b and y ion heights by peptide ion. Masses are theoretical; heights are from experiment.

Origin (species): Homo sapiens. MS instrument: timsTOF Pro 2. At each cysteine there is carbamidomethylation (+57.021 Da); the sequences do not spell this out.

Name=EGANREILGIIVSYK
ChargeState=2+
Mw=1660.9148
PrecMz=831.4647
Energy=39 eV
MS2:
* 310.176/54 (y2+)
* 397.208/100 (y3+)
* 496.277/89 (y4+)
* 528.253/24 (b5+)
* 609.361/62 (y5+)
* 657.295/26 (b6+)
* 770.379/49 (b7+)
* 779.466/36 (y7+)
* 883.463/14 (b8+)
* 892.550/7 (y8+)
* 940.485/40 (b9+)
* 1053.569/29 (b10+)
* 1134.677/15 (y10+)
* 1166.653/55 (b11+)
* 1265.721/22 (b12+)
* 1352.753/7 (b13+)
* 1515.817/18 (b14+)
$$$$

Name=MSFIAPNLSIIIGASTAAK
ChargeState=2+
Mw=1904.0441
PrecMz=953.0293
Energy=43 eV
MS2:
* 366.148/100 (b3+)
* 477.267/45 (y5+)
* 479.232/66 (b4+)
* 550.269/76 (b5+)
* 605.325/16 (y7+)
* 718.409/18 (y8+)
* 831.493/42 (y9+)
* 944.578/36 (y10+)
* 1031.609/45 (y11+)
* 1074.565/36 (b10+)
* 1144.694/36 (y12+)
* 1355.789/51 (y14+)
* 1357.755/67 (b13+)
* 1426.826/15 (y15+)
$$$$

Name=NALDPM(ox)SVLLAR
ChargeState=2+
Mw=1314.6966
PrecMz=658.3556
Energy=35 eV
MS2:
* 299.171/67 (b3+)
* 359.240/60 (y3+)
* 414.198/75 (b4+)
* 511.251/29 (b5+)
* 571.393/14 (y5+)
* 658.425/73 (y6+)
* 805.460/27 (y7+)
* 902.513/100 (y8+)
* 1017.540/76 (y9+)
* 1130.624/26 (y10+)
* 1201.661/13 (y11+)
$$$$

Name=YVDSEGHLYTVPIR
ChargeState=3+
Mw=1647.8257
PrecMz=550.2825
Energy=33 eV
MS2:
* 263.139/6 (b2+)
* 288.203/8 (y2+)
* 378.166/1 (b3+)
* 385.256/48 (y3+)
* 394.664/10 (b7++)
* 431.263/5 (y7++)
* 451.206/2 (b8++)
* 484.324/26 (y4+)
* 499.793/9 (y8++)
* 528.303/15 (y9++)
* 585.372/50 (y5+)
* 592.825/8 (y10++)
* 594.241/3 (b5+)
* 636.341/21 (y11++)
* 651.262/5 (b6+)
* 693.854/14 (y12++)
* 743.388/1 (y13++)
* 748.435/100 (y6+)
* 788.321/3 (b7+)
* 861.519/54 (y7+)
* 901.405/3 (b8+)
* 998.578/7 (y8+)
* 1055.600/13 (y9+)
* 1064.468/5 (b9+)
* 1184.642/8 (y10+)
* 1271.674/1 (y11+)
* 1386.701/3 (y12+)
$$$$

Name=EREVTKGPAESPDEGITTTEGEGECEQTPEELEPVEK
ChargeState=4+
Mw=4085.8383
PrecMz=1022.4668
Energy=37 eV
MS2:
* 472.277/100 (y4+)
* 484.762/46 (b9++)
* 535.274/75 (y9++)
* 585.798/13 (y10++)
* 601.319/73 (y5+)
* 649.827/37 (y11++)
* 763.360/47 (b14++)
* 1069.541/67 (y9+)
* 1170.589/18 (y10+)
* 1250.570/30 (b24++)
* 1298.647/13 (y11+)
* 1330.585/13 (b25++)
* 1509.659/92 (b28++)
$$$$

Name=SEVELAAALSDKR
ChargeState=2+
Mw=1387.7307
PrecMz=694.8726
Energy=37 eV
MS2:
* 217.082/21 (b2+)
* 303.214/23 (y2+)
* 316.150/12 (b3+)
* 418.241/27 (y3+)
* 445.193/67 (b4+)
* 505.273/33 (y4+)
* 558.277/25 (b5+)
* 618.357/35 (y5+)
* 629.314/13 (b6+)
* 689.394/35 (y6+)
* 700.351/40 (b7+)
* 760.431/41 (y7+)
* 771.388/18 (b8+)
* 831.468/100 (y8+)
* 944.552/20 (y9+)
* 1073.595/43 (y10+)
* 1172.663/6 (y11+)
$$$$

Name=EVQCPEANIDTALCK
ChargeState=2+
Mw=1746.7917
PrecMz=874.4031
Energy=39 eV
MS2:
* 229.118/62 (b2+)
* 307.143/41 (y2+)
* 357.177/100 (b3+)
* 420.228/21 (y3+)
* 491.265/48 (y4+)
* 517.208/36 (b4+)
* 592.312/77 (y5+)
* 614.260/64 (b5+)
* 707.339/65 (y6+)
* 743.303/9 (b6+)
* 820.423/48 (y7+)
* 934.466/34 (y8+)
* 1005.503/18 (y9+)
* 1041.467/20 (b9+)
* 1134.546/10 (y10+)
* 1231.599/53 (y11+)
* 1391.629/40 (y12+)
* 1519.688/22 (y13+)
$$$$

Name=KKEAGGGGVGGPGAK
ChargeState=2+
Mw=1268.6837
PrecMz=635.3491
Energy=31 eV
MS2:
* 372.224/64 (y4+)
* 429.246/76 (y5+)
* 571.320/49 (b6+)
* 699.378/79 (y9+)
* 784.431/72 (b9+)
* 813.421/40 (y11+)
* 884.458/100 (y12+)
* 1013.501/15 (y13+)
$$$$

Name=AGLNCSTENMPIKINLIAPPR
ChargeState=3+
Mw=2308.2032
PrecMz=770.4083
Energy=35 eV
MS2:
* 220.634/72 (y4++)
* 242.150/22 (b3+)
* 356.193/32 (b4+)
* 369.224/43 (y3+)
* 440.262/55 (y4+)
* 447.282/33 (y8++)
* 511.329/35 (y9++)
* 516.224/22 (b5+)
* 553.346/50 (y5+)
* 603.255/21 (b6+)
* 616.398/72 (y11++)
* 666.430/33 (y6+)
* 681.918/59 (y12++)
* 704.303/9 (b7+)
* 738.940/26 (y13++)
* 765.376/62 (b14++)
* 780.473/38 (y7+)
* 803.461/38 (y14++)
* 822.398/19 (b15++)
* 853.985/100 (y15++)
* 878.940/30 (b16++)
* 893.557/9 (y8+)
* 897.501/44 (y16++)
* 947.389/58 (b9+)
* 977.516/37 (y17++)
* 1034.537/79 (y18++)
* 1078.429/22 (b10+)
* 1091.080/25 (y19++)
* 1119.590/22 (y20++)
* 1134.736/40 (y10+)
* 1231.788/19 (y11+)
* 1288.566/26 (b12+)
* 1362.829/46 (y12+)
* 1416.661/11 (b13+)
* 1476.872/19 (y13+)
$$$$

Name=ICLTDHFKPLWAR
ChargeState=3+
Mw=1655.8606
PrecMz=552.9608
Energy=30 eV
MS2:
* 246.156/6 (y2+)
* 274.122/17 (b2+)
* 370.673/22 (b6++)
* 432.235/9 (y3+)
* 488.254/6 (b4+)
* 527.801/16 (y8++)
* 545.319/18 (y4+)
* 585.314/16 (y9++)
* 603.281/5 (b5+)
* 635.838/26 (y10++)
* 642.372/100 (y5+)
* 692.380/36 (y11++)
* 706.363/9 (b11++)
* 740.340/5 (b6+)
* 770.467/48 (y6+)
* 772.396/22 (y12++)
* 917.536/30 (y7+)
* 1015.503/2 (b8+)
* 1054.594/9 (y8+)
* 1169.621/10 (y9+)
* 1270.669/14 (y10+)
$$$$

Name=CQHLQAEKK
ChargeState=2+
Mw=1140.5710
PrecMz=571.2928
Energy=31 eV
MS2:
* 275.208/54 (y2+)
* 426.155/86 (b3+)
* 475.287/100 (y4+)
* 539.240/68 (b4+)
* 603.346/18 (y5+)
* 667.298/18 (b5+)
* 738.335/42 (b6+)
* 853.489/18 (y7+)
* 867.378/42 (b7+)
$$$$

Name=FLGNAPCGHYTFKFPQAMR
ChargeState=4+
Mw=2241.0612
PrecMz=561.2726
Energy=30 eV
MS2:
* 301.658/20 (y5++)
* 432.224/33 (b4+)
* 505.255/65 (y4+)
* 563.297/58 (y9++)
* 602.308/100 (y5+)
* 644.829/62 (y10++)
* 741.869/42 (y12++)
* 749.376/34 (y6+)
* 821.885/59 (y13++)
* 870.411/29 (y14++)
* 877.471/29 (y7+)
* 905.929/36 (y15++)
* 1024.540/12 (y8+)
* 1125.587/28 (y9+)
* 1288.651/27 (y10+)
* 1482.731/23 (y12+)
$$$$